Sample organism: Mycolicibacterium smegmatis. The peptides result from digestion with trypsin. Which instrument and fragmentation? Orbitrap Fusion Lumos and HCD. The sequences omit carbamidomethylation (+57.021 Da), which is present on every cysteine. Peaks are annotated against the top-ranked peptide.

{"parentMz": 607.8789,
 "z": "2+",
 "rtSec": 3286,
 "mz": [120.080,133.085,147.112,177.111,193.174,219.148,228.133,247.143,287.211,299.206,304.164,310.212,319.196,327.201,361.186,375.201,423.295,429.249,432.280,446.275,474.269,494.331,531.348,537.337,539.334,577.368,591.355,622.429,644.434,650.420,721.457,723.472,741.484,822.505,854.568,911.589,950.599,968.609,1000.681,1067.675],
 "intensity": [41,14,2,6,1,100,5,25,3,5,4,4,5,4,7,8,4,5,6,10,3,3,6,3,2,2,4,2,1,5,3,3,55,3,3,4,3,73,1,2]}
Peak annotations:
147.112: y1 +K
319.196: y3 +AT
432.280: y4 +L
531.348: y5 +V
644.434: y6 +I
741.484: y7 +P
854.568: y8 +L
911.589: y9 +G
968.609: y10 +G
1067.675: y11 +V
247.143: b2 +FV
304.164: b3 +G
361.186: b4 +G
474.269: b5 +L
723.472: y7-H2O
950.599: y10-H2O
219.148: a2
446.275: a5
228.133: int GGL
310.212: int PIV
327.201: int VGGL
423.295: int LPIV
494.331: int PIVLA
120.080: Imm-F
Proposed peptides:
- FVGGLPIVLATK | 0.99
PTMs: none; Precursor error: -0.2 ppm; Bonds covered: 10 of 11; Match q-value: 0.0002; Species: Mycolicibacterium smegmatis; Observed mass: 1213.743 Da; Order not fixed by the main ion series: A10-T11